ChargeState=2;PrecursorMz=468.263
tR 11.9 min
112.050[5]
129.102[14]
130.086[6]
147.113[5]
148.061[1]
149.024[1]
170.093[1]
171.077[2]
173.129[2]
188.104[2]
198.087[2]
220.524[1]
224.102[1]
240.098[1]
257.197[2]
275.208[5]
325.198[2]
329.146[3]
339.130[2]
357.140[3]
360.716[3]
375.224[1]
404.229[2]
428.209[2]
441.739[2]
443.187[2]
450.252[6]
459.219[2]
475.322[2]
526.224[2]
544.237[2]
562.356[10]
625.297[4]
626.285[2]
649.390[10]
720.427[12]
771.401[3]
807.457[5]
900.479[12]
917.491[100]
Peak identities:
147.11,y1+
275.21,y2+
475.32,y4+
562.36,y5+
649.39,y6+
325.20,y6++
720.43,y7+
360.72,y7++
807.46,y8+
404.23,y8++
129.10,y1-H2O+
130.09,y1-NH3+
257.20,y2-H2O+
198.09,b2-H2O+
357.14,b4-NH3+
443.19,b5-H2O+
544.24,b6-H2O+
771.40,b8-H2O+
188.10,a2+
Suggested sequence: QSASSTVKK (confidence 0.99)
Chemical formula: C38H70N12O15; Bond coverage: 7 of 8; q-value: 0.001; Taxon: Homo sapiens; Measured neutral mass: 934.511 Da

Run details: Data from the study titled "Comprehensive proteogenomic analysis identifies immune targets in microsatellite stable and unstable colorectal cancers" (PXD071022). The biological material was derived from Homo sapiens. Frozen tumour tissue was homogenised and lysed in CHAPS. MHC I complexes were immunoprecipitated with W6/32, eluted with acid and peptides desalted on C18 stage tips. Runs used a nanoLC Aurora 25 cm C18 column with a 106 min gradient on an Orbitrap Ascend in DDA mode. Experimental condition: material: primary tumor tissue (colon); clinical group: gastrointestinal stromal tumor; extract: HLA class I peptides (W6/32 immunoprecipitation). The peptides went into the measurement without being digested by a protease. Which instrument? Orbitrap Ascend.